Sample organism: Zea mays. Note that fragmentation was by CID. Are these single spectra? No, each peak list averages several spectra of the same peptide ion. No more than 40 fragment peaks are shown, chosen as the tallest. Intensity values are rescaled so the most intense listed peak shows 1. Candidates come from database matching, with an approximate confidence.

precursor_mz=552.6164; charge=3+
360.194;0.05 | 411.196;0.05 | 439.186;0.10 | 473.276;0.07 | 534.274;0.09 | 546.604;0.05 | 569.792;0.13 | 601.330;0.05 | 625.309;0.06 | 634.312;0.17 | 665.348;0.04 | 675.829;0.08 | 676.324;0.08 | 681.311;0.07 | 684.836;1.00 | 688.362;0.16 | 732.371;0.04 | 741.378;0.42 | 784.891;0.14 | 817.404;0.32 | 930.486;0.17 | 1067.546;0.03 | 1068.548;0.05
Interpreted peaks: 360.194: y(3), 473.276: y(4), 601.330: y(5), 688.362: y(6), 817.404: y(7), 930.486: y(8), 1067.546: y(9), 534.274: y(9)++, 569.792: y(10)++, 634.312: y(11)++, 684.836: y(12)++, 784.891: y(14)++, 625.309: y(11)-H2O++, 675.829: y(12)-H2O++, 676.324: y(12)-NH3++, 546.604: precursor-H2O+++, 439.186: TEAH internal
Proposed peptide: SSITEAHIESQLQGR, very strong
Calculated mass: 1654.8275 Da | Explained intensity: 81% | Residues the ladder does not order: S2-I3, Q13-R15